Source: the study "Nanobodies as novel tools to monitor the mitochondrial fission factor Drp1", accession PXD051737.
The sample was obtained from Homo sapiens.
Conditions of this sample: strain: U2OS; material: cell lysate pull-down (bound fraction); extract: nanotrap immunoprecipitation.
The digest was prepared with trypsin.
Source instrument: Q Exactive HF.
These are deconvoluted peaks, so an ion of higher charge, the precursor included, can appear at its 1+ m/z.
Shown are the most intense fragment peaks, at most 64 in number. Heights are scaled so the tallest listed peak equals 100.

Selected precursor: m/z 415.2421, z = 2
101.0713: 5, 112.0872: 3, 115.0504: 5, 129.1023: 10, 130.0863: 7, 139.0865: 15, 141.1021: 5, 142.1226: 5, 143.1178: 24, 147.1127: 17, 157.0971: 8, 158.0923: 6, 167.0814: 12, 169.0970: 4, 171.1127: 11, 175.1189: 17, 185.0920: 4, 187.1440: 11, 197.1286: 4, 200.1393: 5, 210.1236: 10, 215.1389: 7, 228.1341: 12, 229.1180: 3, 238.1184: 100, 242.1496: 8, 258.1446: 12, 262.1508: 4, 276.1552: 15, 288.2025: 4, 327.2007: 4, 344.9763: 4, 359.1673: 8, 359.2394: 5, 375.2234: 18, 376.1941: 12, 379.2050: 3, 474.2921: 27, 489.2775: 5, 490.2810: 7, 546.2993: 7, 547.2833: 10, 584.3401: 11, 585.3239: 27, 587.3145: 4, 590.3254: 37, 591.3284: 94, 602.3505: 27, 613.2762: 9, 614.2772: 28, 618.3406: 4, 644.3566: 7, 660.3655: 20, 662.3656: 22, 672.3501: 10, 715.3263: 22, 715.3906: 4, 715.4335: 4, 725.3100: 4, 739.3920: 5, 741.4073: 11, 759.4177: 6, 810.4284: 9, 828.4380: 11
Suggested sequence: GGLQVVEK
Posterior probability: 0.99
Molecular formula: C36H64N10O12 | Theoretical neutral mass: 828.4705 Da | Error: -1.0 ppm | Backbone bonds with an ion: 6 of 7
Ions assigned: imm(Q) at 101.07 | b2 at 115.05 | y1-H2O at 129.10 | y1-NH3 at 130.09 | y1 at 147.11 | a3 at 200.14 | b3-H2O at 210.12 | b3 at 228.13 | y2-H2O at 258.14 | y2 at 276.16 | int. QVV at 327.20 | y3 at 375.22 | y4 at 474.29 | y5-H2O at 584.34 | y5-NH3 at 585.32 | y5 at 602.35 | y6 at 715.43